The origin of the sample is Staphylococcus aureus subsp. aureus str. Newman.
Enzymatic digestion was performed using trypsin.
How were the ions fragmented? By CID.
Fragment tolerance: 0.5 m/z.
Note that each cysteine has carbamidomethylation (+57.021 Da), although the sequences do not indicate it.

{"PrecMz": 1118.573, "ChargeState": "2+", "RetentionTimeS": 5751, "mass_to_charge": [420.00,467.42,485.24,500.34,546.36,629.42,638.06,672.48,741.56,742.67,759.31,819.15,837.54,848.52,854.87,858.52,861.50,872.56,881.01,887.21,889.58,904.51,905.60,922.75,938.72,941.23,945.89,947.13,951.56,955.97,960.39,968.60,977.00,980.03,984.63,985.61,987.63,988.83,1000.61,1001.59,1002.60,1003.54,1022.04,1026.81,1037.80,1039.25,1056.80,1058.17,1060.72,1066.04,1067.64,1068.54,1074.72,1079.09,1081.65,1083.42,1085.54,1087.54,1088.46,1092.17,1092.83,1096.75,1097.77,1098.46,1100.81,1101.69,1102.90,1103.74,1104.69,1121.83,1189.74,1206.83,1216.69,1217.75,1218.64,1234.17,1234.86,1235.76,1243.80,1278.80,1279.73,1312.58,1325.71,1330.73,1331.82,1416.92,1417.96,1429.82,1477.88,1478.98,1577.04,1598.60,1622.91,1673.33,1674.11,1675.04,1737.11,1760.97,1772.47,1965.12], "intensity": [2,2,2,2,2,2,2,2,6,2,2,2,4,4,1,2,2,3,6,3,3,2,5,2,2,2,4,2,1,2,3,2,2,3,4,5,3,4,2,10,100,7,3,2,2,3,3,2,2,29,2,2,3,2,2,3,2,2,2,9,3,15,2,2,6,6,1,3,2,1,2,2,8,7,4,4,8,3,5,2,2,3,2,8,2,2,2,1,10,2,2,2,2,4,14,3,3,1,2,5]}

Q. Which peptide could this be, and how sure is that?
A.
1. LFNTSPVFSQIPGPNHVESR[Label:13C(6)15N(4)] (0.99)

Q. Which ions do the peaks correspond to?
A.
y4	500.34
y7	848.52
y8	905.60
y9	1002.60
y11	1243.80
y12	1330.73
y13	1477.88
y15	1674.11
y15 2+	837.54
y16 2+	881.01
y18 2+	988.83
b11	1234.86
b12	1331.82
b16	1737.11
b18	1965.12
y9-H2O	984.63
y9-NH3	985.61
b7-H2O	741.56
b8-NH3	889.58
b10-H2O	1103.74
b11-H2O	1216.69
a11	1206.83
b7-H2O M+1	742.67
y9 M+1	1003.54
b11 M+1	1235.76
y13 M+1	1478.98
y15 M+1	1675.04

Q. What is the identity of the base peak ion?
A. It is y9 at m/z 1002.60: the last 9 residues (PGPNHVESR), charge 1+.

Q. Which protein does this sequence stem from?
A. 6-phosphogluconate dehydrogenase, decarboxylating (NWMN_2201, A0A0H3KID5), residues 277 to 296.

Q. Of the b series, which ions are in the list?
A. b11, b12, b16 and b18.